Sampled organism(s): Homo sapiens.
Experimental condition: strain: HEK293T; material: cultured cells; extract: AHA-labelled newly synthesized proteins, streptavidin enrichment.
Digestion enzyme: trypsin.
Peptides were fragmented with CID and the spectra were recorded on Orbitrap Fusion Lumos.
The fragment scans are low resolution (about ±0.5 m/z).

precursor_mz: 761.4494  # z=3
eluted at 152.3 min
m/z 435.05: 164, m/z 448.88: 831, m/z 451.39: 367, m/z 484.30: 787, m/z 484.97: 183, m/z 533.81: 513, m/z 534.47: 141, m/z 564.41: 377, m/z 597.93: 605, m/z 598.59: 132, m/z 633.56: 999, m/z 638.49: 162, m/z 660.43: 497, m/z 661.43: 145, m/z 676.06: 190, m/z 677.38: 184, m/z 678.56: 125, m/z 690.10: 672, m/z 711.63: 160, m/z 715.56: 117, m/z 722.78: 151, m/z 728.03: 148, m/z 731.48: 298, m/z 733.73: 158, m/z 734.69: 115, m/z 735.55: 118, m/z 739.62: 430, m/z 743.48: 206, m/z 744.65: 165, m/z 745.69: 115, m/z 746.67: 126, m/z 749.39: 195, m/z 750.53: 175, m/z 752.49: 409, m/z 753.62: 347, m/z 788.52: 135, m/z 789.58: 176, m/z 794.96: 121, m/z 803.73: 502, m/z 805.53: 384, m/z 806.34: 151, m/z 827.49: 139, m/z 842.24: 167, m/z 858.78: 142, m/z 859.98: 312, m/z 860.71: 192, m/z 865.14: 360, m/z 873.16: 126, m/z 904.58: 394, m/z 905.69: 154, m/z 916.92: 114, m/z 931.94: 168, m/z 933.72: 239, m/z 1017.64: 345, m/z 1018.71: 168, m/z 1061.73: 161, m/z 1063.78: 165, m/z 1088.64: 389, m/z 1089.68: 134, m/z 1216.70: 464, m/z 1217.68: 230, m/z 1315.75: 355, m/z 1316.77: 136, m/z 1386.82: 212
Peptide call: [TMTpro]-IGGQVHAVQALVQLFLER [near certain, 99%]
Molecular formula: C98[13C]7H173N27[15N]2O27
Calculated mass: 2281.3231 Da
Share of listed intensity explained: 62%
Bond coverage: 11 of 17
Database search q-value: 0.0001
Observed mass: 2281.326 Da
Peak identities:
b6^2+	448.88
b7^2+	484.30
b8^2+	533.81
y4	564.41
b9^2+	597.93
b10^2+	633.56
b4	660.43
b4 isotope	661.43
y5	677.38
b11^2+	690.10
b12^2+	739.62
b13^2+	803.73
y6	805.53
y6 isotope	806.34
b14^2+	859.98
y7	904.58
y7 isotope	905.69
b15^2+	933.72
y8	1017.64
y8 isotope	1018.71
y9	1088.64
y9 isotope	1089.68
y10	1216.70
y10 isotope	1217.68
y11	1315.75
y11 isotope	1316.77
y12	1386.82